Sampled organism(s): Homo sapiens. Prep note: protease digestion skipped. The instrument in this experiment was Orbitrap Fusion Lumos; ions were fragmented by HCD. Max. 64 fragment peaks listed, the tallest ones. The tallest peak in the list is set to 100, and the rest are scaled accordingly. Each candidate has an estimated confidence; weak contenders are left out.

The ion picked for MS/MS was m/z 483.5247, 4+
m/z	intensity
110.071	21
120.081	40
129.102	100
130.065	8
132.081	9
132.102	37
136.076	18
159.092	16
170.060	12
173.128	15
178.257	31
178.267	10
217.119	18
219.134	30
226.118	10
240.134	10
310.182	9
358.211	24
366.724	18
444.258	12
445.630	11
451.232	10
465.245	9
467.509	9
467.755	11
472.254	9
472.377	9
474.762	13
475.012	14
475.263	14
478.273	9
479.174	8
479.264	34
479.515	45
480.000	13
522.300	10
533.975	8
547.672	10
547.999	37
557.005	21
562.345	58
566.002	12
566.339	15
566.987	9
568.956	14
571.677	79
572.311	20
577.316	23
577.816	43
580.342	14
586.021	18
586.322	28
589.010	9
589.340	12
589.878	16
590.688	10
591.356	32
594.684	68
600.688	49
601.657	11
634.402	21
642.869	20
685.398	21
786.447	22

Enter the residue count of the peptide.
The peptide has 16 residues.

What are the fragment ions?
{"y2 +PT": 217.119, "y4 +RA": 444.258, "y5 +Q": 572.311, "y6 +L": 685.398, "y7 +T": 786.447, "y9++ +EK": 522.300, "y10++ +Q": 586.322, "y11++ +L": 642.869, "y15+++": 601.657, "y10-H2O++": 577.316, "y10-NH3++": 577.816, "b2-NH3": 226.118, "precursor-NH3++++": 479.264, "immonium F": 120.081, "precursor-NH3++++ isotope": 479.515}

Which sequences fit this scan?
{"KNKEFLQEKTLQRAPT": 0.99}

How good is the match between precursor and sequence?
Theory gives m/z 483.5232; the error is then +3.1 ppm.

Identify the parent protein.
Serine/threonine-protein kinase OSR1 (OXSR1, O95747), residues 295 to 310.